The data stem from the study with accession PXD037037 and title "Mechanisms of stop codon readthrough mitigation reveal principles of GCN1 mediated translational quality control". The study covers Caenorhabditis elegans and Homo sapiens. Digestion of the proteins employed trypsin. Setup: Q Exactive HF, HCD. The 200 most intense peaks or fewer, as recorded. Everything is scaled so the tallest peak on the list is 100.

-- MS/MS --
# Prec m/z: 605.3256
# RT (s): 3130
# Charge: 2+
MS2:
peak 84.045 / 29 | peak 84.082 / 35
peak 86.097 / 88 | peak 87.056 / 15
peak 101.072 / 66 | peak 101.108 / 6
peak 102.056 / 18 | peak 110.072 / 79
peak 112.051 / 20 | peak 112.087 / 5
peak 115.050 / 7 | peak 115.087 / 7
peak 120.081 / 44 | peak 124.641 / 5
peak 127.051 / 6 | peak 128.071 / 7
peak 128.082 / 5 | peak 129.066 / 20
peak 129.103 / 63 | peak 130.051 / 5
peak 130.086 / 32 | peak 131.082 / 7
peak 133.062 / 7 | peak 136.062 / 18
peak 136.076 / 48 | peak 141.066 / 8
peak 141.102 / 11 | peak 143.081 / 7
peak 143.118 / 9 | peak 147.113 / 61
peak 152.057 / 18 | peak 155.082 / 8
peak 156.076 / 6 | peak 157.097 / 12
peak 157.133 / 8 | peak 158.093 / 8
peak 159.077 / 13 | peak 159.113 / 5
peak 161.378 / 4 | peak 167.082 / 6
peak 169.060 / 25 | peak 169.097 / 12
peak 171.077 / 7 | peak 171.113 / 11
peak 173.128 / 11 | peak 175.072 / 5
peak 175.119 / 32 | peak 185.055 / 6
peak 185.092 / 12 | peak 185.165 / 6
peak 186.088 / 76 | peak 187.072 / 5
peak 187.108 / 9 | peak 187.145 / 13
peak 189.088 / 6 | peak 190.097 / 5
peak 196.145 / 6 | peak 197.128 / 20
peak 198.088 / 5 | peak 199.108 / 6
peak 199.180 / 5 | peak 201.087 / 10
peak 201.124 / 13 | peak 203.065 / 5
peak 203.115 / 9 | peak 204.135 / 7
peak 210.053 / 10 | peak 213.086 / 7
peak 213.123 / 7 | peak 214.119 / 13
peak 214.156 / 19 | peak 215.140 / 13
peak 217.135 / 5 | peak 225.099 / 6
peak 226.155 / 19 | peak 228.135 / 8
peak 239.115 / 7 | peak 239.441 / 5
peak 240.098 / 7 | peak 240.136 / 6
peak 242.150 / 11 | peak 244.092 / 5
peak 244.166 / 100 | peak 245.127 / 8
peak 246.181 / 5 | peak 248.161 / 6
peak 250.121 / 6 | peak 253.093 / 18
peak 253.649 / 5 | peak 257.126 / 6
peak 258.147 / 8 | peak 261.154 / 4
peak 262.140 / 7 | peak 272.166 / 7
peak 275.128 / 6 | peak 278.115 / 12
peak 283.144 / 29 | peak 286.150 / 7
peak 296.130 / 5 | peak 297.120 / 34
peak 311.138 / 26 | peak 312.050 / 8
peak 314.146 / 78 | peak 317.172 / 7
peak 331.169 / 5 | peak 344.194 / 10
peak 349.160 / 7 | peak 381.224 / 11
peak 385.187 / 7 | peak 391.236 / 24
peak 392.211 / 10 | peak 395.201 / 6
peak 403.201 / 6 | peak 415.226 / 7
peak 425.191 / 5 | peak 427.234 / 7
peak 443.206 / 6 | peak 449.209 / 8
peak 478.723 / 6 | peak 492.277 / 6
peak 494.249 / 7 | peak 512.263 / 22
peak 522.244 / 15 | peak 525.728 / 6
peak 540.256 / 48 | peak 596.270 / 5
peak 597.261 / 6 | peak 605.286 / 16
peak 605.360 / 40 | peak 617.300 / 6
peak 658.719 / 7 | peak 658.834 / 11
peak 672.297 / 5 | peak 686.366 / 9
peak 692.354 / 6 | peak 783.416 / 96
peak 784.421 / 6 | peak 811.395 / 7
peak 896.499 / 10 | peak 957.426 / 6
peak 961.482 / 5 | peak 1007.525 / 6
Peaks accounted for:
147.113	y(1)
244.166	y(2)
381.224	y(3)
686.366	y(6)
783.416	y(7)
392.211	y(7)^2
896.499	y(8)
186.088	b(2)
314.146	b(3)
427.234	b(4)
129.103	y(1)-H2O
130.086	y(1)-NH3
226.155	y(2)-H2O
1007.525	y(9)-NH3
169.060	b(2)-NH3
297.120	b(3)-NH3
158.093	a(2)
286.150	a(3)
155.082	internal-PG
214.156	internal-QI-CO
239.115	internal-TH
242.150	internal-QI
257.126	internal-QQ
403.201	internal-PGFT
443.206	internal-GFTH
540.256	internal-PGFTH
84.045	imm. Q-NH3
84.082	imm. K-NH3
86.097	imm. L/I
101.072	imm. Q
101.108	imm. K
110.072	imm. H
120.081	imm. F
784.421	y(7) isotope
Matches: {"GQQIPGFTHPK": "firm"}
PTMs: none
Calculated monoisotopic mass: 1208.6302 Da
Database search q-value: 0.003
Source protein: TOG domain-containing protein (gcn-1, B3CJ34)
Position in protein: 2213-2223
Residues whose order the peaks leave open: G1-Q2, G6-T8